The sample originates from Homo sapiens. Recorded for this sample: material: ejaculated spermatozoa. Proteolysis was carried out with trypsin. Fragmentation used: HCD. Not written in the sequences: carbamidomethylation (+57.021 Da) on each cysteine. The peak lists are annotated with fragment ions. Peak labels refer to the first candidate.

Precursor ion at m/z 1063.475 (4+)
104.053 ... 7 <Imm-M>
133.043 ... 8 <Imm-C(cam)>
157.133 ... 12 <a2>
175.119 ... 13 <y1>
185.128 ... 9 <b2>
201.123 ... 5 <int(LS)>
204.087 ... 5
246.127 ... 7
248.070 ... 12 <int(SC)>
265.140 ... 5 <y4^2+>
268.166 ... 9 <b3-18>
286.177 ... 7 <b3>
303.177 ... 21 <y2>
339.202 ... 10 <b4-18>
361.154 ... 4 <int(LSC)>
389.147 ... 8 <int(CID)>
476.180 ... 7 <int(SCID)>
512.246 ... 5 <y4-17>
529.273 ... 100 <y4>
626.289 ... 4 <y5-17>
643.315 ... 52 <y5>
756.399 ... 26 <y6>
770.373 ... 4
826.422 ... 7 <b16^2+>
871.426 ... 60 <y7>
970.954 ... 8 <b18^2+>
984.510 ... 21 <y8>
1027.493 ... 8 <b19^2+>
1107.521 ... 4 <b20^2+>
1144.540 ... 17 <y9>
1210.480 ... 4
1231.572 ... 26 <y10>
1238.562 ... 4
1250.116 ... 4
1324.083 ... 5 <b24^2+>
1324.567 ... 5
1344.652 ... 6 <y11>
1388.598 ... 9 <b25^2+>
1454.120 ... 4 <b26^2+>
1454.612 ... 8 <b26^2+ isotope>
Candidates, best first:
  ALTAPEEHKASTSTNICELCTCGDEMLSCIDLNPEQR [99%]
PTMs: only the fixed ones
Formula: C171H280N50O66S5
Backbone bonds with an ion: 18 of 36
Observed mass: 4249.871 Da
Residues the ladder does not order: A1-L2, A4-I16, C17-E18, T21-D24, P34-E35